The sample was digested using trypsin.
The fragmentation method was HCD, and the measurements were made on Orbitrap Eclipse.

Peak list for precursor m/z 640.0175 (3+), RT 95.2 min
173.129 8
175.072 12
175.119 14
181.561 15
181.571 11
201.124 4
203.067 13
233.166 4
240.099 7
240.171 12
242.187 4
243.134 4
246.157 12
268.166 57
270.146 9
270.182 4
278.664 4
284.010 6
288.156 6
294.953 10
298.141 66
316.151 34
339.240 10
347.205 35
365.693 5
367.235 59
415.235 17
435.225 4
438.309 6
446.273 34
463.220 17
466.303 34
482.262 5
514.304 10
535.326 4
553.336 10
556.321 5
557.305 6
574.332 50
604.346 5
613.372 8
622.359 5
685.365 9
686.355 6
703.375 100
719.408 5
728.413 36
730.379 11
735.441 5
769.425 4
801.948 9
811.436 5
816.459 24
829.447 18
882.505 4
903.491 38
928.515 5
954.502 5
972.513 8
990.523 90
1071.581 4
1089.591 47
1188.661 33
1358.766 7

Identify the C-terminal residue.
Arginine, i.e. R.

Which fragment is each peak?
175.119 is y1+ +R, 246.157 is y2+ +A, 347.205 is y3+ +T, 446.273 is y4+ +V, 574.332 is y5+ +Q, 703.375 is y6+ +E, 816.459 is y7+ +I, 903.491 is y8+ +S, 990.523 is y9+ +S, 1089.591 is y10+ +V, 1188.661 is y11+ +V, 1358.766 is y12+ +K[Acetyl], 728.413 is y13++ +P, 801.948 is y14++ +F, 203.067 is b2+ +DS, 316.151 is b3+ +L, 463.220 is b4+ +F, 730.379 is b6+ +PK[Acetyl], 365.693 is b6++, 829.447 is b7+ +V, 928.515 is b8+ +V, 556.321 is y5-H2O+, 557.305 is y5-NH3+, 278.664 is y5-H2O++, 685.365 is y6-H2O+, 686.355 is y6-NH3+, 972.513 is y9-H2O+, 1071.581 is y10-H2O+, 719.408 is y13-H2O++, 298.141 is b3-H2O+, 811.436 is b7-H2O+, 175.072 is a2+, 288.156 is a3+, 435.225 is a4+, 173.129 is int(SL-CO), 201.124 is int(SL), 240.171 is int(PK[Acetyl]-CO), 242.187 is int(K[Acetyl]V-CO), 243.134 is int(IE), 268.166 is int(PK[Acetyl]), 270.182 is int(K[Acetyl]V), 367.235 is int(PK[Acetyl]V), 415.235 is int(FPK[Acetyl]), 466.303 is int(PK[Acetyl]VV), 514.304 is int(FPK[Acetyl]V), 553.336 is int(PK[Acetyl]VVS)

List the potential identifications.
DSLFPK[Acetyl]VVSSIEQVTAR (0.99)

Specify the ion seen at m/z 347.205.
The peak at m/z 347.205 belongs to y3+, i.e. the last 3 residues (TAR), charge 1+.

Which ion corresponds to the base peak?
At m/z 703.375: y6+, corresponding to the last 6 residues (EQVTAR), charge 1+.

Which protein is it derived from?
Glutamine--fructose-6-phosphate aminotransferase [isomerizing] (GFA1, P14742), residues 628 to 644.

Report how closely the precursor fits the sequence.
The expected m/z is 640.0142, making the error +5.2 ppm.